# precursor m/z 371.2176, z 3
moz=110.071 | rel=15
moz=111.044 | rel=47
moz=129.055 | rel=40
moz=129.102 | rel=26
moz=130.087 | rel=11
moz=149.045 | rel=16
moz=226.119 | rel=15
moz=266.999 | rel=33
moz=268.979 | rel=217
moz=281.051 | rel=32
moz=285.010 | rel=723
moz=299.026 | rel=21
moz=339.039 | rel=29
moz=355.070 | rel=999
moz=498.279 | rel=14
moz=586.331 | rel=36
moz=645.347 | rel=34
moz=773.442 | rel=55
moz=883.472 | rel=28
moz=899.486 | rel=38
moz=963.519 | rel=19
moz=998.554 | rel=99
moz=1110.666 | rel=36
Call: IPQKFHRSV, very likely, 90%
Precursor mass error: +1.0 ppm | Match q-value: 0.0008 | Protein: Vigilin (HDLBP, Q00341) | Position in protein: 880-888 | Taxon: Homo sapiens | Neutral mass: 1110.631 Da | Order taken from the database: P2-Q3, H6-V9
Labelled peaks:
| m/z | ion |
|---|---|
| 110.071 | immonium H |
| 498.279 | y4+ |
| 645.347 | y5+ |
| 773.442 | y6+ |
| 883.472 | y7-H2O+ |
| 998.554 | y8+ |

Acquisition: Species sampled: Homo sapiens. Recorded for this sample: material: primary tumor tissue (colon); clinical group: colorectal adenocarcinoma; extract: HLA class I peptides (W6/32 immunoprecipitation). Sample preparation did not include digestion with a protease. Mass spectrometer used: Orbitrap Ascend.